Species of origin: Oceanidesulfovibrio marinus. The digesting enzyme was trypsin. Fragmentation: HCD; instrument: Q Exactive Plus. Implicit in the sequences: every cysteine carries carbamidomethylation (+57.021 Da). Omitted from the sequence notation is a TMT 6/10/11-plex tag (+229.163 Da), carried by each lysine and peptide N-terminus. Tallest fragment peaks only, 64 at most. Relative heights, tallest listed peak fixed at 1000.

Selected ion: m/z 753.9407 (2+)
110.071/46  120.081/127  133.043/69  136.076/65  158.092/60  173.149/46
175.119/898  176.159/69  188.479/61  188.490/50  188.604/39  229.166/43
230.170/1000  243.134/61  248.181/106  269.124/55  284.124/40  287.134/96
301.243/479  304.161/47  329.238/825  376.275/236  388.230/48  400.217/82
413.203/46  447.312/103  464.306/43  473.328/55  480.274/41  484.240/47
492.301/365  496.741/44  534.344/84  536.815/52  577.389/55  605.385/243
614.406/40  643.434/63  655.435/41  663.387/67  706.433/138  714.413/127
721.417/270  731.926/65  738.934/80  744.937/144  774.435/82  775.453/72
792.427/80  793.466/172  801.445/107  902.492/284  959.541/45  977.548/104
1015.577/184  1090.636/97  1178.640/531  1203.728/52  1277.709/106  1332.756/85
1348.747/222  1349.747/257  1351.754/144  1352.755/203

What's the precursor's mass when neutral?
Neutral mass: 1505.867 Da; formula: (m/z − 1.00728) × 2.

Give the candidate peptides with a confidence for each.
VYITSPSIIER
Posterior probability: 99%

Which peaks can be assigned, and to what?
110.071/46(?)  120.081/127(?)  133.043/69(?)  136.076/65(imm(Y))  158.092/60(y1-NH3)  173.149/46(?)
175.119/898(y1)  176.159/69(?)  188.479/61(?)  188.490/50(?)  188.604/39(?)  229.166/43(?)
230.170/1000(whole tag)  243.134/61(int IE)  248.181/106(?)  269.124/55(?)  284.124/40(?)  287.134/96(y2-NH3)
301.243/479(a1)  304.161/47(y2)  329.238/825(b1)  376.275/236(?)  388.230/48(?)  400.217/82(y3-NH3)
413.203/46(?)  447.312/103(?)  464.306/43(a2)  473.328/55(?)  480.274/41(?)  484.240/47(?)
492.301/365(b2)  496.741/44(?)  534.344/84(?)  536.815/52(?)  577.389/55(a3)  605.385/243(b3)
614.406/40(?)  643.434/63(?)  655.435/41(?)  663.387/67(?)  706.433/138(b4)  714.413/127(y6)
721.417/270(?)  731.926/65(?)  738.934/80(?)  744.937/144(parent-H2O 2+)  774.435/82(?)  775.453/72(b5-H2O)
792.427/80(?)  793.466/172(b5)  801.445/107(y7)  902.492/284(y8)  959.541/45(b7-H2O)  977.548/104(b7)
1015.577/184(y9)  1090.636/97(b8)  1178.640/531(y10)  1203.728/52(?)  1277.709/106(?)  1332.756/85(b10)
1348.747/222(?)  1349.747/257(?)  1351.754/144(?)  1352.755/203(?)